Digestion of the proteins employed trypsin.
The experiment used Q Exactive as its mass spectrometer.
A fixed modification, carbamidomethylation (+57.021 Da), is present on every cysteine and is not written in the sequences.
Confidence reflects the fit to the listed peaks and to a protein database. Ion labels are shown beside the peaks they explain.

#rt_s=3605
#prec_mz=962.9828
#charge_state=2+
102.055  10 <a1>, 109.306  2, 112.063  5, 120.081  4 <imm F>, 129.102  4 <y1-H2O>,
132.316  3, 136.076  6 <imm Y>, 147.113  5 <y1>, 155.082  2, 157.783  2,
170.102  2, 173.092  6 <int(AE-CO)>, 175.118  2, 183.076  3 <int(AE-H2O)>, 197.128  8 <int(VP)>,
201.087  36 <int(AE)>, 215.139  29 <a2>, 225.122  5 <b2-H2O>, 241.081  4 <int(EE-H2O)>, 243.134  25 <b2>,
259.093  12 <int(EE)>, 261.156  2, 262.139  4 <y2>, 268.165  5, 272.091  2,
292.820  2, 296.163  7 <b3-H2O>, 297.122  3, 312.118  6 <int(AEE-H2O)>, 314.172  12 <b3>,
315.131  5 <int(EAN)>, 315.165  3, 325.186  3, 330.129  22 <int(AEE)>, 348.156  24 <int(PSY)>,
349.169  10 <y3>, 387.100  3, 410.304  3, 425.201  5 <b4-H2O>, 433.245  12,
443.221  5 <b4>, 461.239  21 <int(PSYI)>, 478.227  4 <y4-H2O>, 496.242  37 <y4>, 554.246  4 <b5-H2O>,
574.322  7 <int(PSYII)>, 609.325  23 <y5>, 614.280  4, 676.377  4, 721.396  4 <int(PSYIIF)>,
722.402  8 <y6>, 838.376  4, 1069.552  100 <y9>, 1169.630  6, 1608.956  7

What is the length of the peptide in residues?
17 amino acid residues.

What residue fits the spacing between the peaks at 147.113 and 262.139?
The residue mass of aspartate (D) is 115.027, which matches the gap of 115.026.

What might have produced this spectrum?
{"ELAEEANVPSYIIFSDK": "99%"}